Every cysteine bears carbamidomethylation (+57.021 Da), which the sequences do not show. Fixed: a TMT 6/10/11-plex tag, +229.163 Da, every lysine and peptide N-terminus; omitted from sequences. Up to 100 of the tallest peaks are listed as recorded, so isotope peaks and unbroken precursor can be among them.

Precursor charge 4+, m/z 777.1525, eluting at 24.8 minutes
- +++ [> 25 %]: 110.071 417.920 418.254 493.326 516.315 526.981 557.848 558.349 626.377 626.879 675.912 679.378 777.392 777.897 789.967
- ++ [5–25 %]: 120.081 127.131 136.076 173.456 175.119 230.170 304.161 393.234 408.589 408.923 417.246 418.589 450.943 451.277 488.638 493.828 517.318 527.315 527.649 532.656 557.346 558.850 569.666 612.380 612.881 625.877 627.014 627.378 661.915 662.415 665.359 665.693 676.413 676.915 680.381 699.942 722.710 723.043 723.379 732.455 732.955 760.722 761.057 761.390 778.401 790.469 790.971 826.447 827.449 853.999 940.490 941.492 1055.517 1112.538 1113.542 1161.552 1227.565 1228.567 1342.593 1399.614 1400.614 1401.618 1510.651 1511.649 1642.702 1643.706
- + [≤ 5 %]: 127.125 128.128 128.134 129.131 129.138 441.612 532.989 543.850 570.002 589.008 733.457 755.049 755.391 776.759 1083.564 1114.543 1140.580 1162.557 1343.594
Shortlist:
1. IVKADEHVIDQGDDGDNFYVIER (0.99)
Modifications: only the fixed ones | Intensity explained: 81% | Cleavages seen: 18 of 22 | Precursor neutral mass: 3104.581 Da | Residues whose order the peaks leave open: I1-D5
Labelled peaks: 110.071: imm(H), 120.081: imm(F), 127.125: reporter, 127.131: reporter, 128.128: reporter, 128.134: reporter, 129.131: reporter, 129.138: reporter, 136.076: imm(Y), 175.119: y1, 230.170: intact tag, 304.161: y2, 417.246: y3, 417.920: b7^3, 418.254: b7^3+i, 418.589: b7^3+2i, 450.943: b8^3, 451.277: b8^3+i, 488.638: b9^3, 493.326: b5^2, 493.828: b5^2+i, 516.315: y4, 517.318: y4+i, 526.981: b10^3, 527.315: b10^3+i, 527.649: b10^3+2i, 557.848: b6^2, 558.349: b6^2+i, 558.850: b6^2+2i, 569.666: b11^3, 570.002: b11^3+i, 626.377: b7^2, 626.879: b7^2+i, 627.014: b13^3, 627.378: b7^2+2i, 665.359: b14^3, 665.693: b14^3+i, 675.912: b8^2, 676.413: b8^2+i, 676.915: b8^2+2i, 679.378: y5, 680.381: y5+i, 722.710: b16^3, 723.043: b16^3+i, 723.379: b16^3+2i, 732.455: b9^2, 732.955: b9^2+i, 733.457: b9^2+2i, 760.722: b17^3, 761.057: b17^3+i, 761.390: b17^3+2i, 789.967: b10^2, 790.469: b10^2+i, 790.971: b10^2+2i, 826.447: y6, 827.449: y6+i, 853.999: b11^2, 940.490: y7, 941.492: y7+i, 1055.517: y8, 1083.564: b16^2, 1112.538: y9, 1113.542: y9+i, 1114.543: y9+2i, 1140.580: b17^2, 1227.565: y10, 1228.567: y10+i, 1342.593: y11, 1343.594: y11+i, 1399.614: y12, 1400.614: y12+i, 1401.618: y12+2i, 1510.651: y13-17, 1511.649: y13-17+i, 1642.702: y14, 1643.706: y14+i

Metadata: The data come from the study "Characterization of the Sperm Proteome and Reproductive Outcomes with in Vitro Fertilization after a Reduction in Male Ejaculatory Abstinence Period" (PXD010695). Sampled organism(s): Homo sapiens. Recorded for this sample: material: sperm from semen; clinical group: normal. enzyme=trypsin. Precursors were fragmented using HCD; instrument: Orbitrap Fusion.